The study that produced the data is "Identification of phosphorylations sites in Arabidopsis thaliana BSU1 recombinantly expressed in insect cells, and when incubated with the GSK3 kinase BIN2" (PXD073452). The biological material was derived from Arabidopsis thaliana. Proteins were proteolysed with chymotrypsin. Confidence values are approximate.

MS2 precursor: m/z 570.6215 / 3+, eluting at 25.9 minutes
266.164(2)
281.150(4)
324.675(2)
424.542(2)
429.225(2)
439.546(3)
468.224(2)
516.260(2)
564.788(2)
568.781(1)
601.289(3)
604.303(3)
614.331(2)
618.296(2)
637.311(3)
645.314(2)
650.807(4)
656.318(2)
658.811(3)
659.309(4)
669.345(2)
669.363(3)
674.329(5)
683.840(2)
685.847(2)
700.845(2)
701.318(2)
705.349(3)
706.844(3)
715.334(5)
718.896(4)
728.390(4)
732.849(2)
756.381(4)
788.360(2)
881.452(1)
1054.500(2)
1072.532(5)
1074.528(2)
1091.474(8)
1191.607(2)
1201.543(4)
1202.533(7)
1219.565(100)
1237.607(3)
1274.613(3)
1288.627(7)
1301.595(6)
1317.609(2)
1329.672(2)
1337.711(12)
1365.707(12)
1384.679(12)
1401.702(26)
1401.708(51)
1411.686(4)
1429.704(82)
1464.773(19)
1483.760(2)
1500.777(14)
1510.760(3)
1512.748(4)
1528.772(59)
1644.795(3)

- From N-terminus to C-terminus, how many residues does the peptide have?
  Residue count: 14.

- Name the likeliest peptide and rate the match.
  1) KHYSSANQRM[Oxidation]PLVY 99%

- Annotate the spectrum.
  y2 = 281.150, b2 = 266.164, b3 = 429.225, b4 = 516.260, b6 = 674.329, b7 = 788.360, b9 = 1072.532, b10 = 1219.565, b11^2+ = 658.811, b12 = 1429.704, b13 = 1528.772, b6-18 = 656.318, b10-18 = 1201.543, b10-17 = 1202.533, b10-18^2+ = 601.289, b12-64 = 1365.707, b12-18 = 1411.686, b12-17^2+ = 706.844, b13-64 = 1464.773, b13-18 = 1510.760, b13-17^2+ = 756.381, a12 = 1401.708, a13 = 1500.777, b11^2+ 13C = 659.309

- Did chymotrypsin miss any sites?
  2 (after Y3 and L12).

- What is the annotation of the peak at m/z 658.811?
  m/z 658.811 represents b11^2+, namely the first 11 residues (KHYSSANQRMP), charge 2+.